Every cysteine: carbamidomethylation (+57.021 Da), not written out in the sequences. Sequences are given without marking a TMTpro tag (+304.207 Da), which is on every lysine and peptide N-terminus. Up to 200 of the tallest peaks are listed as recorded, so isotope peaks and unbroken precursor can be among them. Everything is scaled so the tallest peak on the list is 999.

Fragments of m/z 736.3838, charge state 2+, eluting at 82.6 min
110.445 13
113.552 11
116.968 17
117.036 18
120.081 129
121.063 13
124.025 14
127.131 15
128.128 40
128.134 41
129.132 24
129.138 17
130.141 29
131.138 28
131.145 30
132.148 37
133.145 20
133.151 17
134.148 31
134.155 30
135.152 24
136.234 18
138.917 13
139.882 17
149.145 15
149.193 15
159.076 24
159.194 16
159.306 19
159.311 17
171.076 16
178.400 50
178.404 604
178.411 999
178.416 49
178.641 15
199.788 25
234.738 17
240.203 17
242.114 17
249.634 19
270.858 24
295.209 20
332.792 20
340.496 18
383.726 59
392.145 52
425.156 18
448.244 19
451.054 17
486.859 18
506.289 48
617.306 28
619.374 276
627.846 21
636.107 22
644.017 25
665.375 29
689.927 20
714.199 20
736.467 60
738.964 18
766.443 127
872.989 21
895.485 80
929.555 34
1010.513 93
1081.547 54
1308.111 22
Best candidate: SNLFEDATSAL - 99%
PTMs: only the fixed ones | Formula: C58[13C]7H103N13[15N]2O23 | Monoisotopic mass: 1470.7527 Da | Error: +0.2 ppm | Intensity explained: 32% | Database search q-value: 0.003 | Protein match: UV excision repair protein RAD23 homolog B (RAD23B, P54727) | Residues: 174-184 | Peptide ends: one end was not made by the enzyme | Order taken from the database: S1-N2, T8-L11
Peaks accounted for: 120.081 Imm-F | 127.131 tag reporter | 128.128 tag reporter | 128.134 tag reporter | 129.132 tag reporter | 129.138 tag reporter | 130.141 tag reporter | 131.138 tag reporter | 131.145 tag reporter | 132.148 tag reporter | 133.145 tag reporter | 133.151 tag reporter | 134.148 tag reporter | 134.155 tag reporter | 135.152 tag reporter | 392.145 FED internal | 506.289 b_2+ | 619.374 b_3+ | 766.443 b_4+ | 895.485 b_5+ | 1010.513 b_6+ | 1081.547 b_7+

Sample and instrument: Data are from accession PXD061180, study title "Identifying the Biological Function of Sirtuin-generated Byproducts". Taxon: Homo sapiens. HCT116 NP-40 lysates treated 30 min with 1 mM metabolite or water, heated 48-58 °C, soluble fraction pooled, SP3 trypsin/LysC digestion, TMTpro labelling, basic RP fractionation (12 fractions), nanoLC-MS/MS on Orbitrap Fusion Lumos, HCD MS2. Sample details: strain: HCT116; material: cell lysate; extract: soluble fraction after 48-58 °C heat gradient; multiplexed treatments: water control, O-acetyl-ADP-ribose, ADP-ribose, nicotinamide, NAD, AMP (1 mM each). Proteolysis was carried out with trypsin. The fragmentation method was HCD, and the measurements were made on Orbitrap Fusion Lumos.